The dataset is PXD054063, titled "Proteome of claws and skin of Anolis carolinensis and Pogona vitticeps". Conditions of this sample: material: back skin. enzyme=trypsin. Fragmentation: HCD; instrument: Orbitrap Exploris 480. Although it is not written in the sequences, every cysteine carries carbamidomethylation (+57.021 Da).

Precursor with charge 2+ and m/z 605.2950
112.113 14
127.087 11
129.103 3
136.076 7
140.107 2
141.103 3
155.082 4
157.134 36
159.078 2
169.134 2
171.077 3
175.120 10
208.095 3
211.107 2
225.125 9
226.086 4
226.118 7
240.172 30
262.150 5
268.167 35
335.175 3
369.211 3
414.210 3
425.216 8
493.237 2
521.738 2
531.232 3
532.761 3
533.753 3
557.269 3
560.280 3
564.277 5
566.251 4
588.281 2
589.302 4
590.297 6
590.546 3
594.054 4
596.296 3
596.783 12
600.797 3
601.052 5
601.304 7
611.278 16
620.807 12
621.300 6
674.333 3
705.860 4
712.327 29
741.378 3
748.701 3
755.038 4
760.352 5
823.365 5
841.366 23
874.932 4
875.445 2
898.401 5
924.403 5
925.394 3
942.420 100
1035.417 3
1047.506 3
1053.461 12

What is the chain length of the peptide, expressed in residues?
Residue count: 10.

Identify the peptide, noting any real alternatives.
[Delta:H(2)C(2)]-LQTETGEYSR (fairly high)

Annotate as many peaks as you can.
y1 (175.12), y2 (262.15), y3 (425.22), y5 (611.28), y6 (712.33), y7 (841.37), y8 (942.42), b1 (140.11), b2 (268.17), b3 (369.21), y7-H2O (823.37), y8-H2O (924.40), y8-NH3 (925.39), y9-NH3 (1053.46), a1 (112.11), a2 (240.17), precursor-H2O++ (596.30), precursor-NH3++ (596.78), internal-TG (159.08), immonium Y (136.08)

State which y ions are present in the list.
y1, y2, y3, y5, y6, y7 and y8.

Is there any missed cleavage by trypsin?
Zero missed sites.